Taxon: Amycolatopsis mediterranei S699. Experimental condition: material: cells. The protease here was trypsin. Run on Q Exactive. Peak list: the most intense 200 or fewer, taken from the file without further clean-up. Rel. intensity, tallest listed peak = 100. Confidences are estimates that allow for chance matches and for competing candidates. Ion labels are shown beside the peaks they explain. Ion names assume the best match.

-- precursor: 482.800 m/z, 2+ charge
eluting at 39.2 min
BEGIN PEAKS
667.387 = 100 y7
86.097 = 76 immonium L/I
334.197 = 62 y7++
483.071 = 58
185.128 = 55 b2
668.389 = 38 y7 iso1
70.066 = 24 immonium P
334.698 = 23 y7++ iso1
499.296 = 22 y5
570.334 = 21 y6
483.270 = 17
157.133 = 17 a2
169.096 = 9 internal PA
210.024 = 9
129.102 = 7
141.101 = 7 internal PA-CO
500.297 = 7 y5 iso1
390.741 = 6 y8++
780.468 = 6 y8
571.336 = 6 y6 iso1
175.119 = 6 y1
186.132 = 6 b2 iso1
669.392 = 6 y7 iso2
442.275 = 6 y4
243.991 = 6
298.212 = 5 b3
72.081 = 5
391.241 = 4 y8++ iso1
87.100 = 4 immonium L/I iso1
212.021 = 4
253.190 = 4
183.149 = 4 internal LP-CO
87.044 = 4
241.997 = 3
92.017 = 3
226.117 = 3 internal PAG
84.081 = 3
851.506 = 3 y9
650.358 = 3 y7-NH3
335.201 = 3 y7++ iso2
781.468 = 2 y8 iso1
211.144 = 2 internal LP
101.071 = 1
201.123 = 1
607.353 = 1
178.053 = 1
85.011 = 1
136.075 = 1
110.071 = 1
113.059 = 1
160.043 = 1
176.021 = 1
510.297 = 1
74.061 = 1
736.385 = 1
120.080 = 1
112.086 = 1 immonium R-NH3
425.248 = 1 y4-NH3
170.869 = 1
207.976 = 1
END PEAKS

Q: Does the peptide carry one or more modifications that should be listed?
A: Nope.

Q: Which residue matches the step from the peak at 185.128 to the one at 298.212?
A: Observed difference: 113.084. Matching residue: leucine or isoleucine (L/I). Residue mass: 113.084.

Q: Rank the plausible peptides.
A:
#1 LALPAGPGIR | 99%

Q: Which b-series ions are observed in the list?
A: b2 and b3.

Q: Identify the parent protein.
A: biotin carboxylase (RAM_21220, A0A9R0NY31), residues 361 to 370.

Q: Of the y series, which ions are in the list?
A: y1, y4, y5, y6, y7, y8 and y9.

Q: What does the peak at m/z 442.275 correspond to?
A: The ion y4 gives the peak at m/z 442.275; it corresponds to the last 4 residues (PGIR), charge 1+.